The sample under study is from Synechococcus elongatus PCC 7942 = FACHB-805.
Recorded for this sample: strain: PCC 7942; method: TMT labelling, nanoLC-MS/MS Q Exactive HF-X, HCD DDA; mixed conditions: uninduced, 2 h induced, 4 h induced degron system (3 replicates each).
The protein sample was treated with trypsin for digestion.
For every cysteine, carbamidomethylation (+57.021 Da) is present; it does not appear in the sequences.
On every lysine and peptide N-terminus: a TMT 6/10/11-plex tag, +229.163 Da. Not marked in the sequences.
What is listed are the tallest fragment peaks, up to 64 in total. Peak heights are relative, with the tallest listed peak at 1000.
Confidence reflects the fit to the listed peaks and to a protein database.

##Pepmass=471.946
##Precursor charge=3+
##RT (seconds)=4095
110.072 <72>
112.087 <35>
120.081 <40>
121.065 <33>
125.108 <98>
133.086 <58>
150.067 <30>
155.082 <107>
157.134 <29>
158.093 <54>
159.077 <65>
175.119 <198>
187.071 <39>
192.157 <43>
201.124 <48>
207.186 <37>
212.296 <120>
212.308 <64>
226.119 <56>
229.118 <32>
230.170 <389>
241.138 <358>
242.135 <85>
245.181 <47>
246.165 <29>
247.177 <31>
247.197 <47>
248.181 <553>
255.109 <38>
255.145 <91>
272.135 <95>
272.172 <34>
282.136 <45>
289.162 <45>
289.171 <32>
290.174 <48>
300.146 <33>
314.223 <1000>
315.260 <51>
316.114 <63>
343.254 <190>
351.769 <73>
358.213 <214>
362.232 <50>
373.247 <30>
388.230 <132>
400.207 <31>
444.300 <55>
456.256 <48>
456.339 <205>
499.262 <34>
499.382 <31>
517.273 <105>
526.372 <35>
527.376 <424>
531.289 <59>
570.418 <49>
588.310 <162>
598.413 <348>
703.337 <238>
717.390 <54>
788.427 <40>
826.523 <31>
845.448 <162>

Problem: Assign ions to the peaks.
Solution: Imm-R-NH3 = 112.087 | y1-NH3 = 158.093 | y1 = 175.119 | whole tag = 230.170 | y2-NH3 = 272.135 | y2 = 289.162 | a1 = 315.260 | int(DAE) = 316.114 | b1 = 343.254 | y3 = 388.230 | b2 = 456.339 | y4-H2O = 499.262 | a3 = 499.382 | y4 = 517.273 | b3 = 527.376 | a4 = 570.418 | y5 = 588.310 | b4 = 598.413 | y6 = 703.337 | b6 = 826.523

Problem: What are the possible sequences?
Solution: LIAAIDAEVNR
Probability: 99%

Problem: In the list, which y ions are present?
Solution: y1, y2, y3, y4, y5 and y6.

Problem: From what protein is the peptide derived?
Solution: Glutathione reductase (Synpcc7942_0842, Q31PZ6), residues 83 to 93; the same sequence is also encoded elsewhere (other genes: 1).

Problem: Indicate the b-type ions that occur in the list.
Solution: b1, b2, b3, b4 and b6.

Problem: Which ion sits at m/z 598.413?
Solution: At m/z 598.413: b4, corresponding to the first 4 residues (LIAA), charge 1+.